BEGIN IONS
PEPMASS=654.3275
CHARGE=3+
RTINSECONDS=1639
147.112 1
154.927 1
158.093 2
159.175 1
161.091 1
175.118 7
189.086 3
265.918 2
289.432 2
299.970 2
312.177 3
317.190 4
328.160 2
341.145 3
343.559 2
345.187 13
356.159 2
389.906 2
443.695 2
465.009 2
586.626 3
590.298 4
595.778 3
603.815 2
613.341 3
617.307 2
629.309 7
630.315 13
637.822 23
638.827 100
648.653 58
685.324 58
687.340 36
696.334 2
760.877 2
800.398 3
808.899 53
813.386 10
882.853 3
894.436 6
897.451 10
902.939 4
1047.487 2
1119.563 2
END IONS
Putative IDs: {"STRPQDAGPHARPPSSSGR": "confident"}
Error: -0.8 ppm | Intensity explained: 88% | Bond coverage: 9 of 18 | Observed mass: 1959.961 Da
Peak assignments:
y1-NH3 158.093
a2 161.091
y1 175.118
b2 189.086
a3 317.190
b3-NH3 328.160
int(PQD) 341.145
b3 345.187
y6 590.298
b12-NH3 2+ 629.309
y13-NH3 2+ 630.315
b12 2+ 637.822
y13 2+ 638.827
precursor-NH3 3+ 648.653
b6 685.324
y7 687.340
y14 2+ 696.334
y16 2+ 808.899
b8 813.386
y9-NH3 897.451
b10 1047.487

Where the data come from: The sample derives from Arabidopsis thaliana. The study maps the protein interaction landscape of the plant SnRK1 kinase complex in Arabidopsis. This part holds affinity purification–mass spectrometry runs of GSrhino-tagged SnRK1 subunits and interactors, expressed in cell cultures or seedlings, with some experiments using DSP cross-linking or digitonin. Digested with trypsin.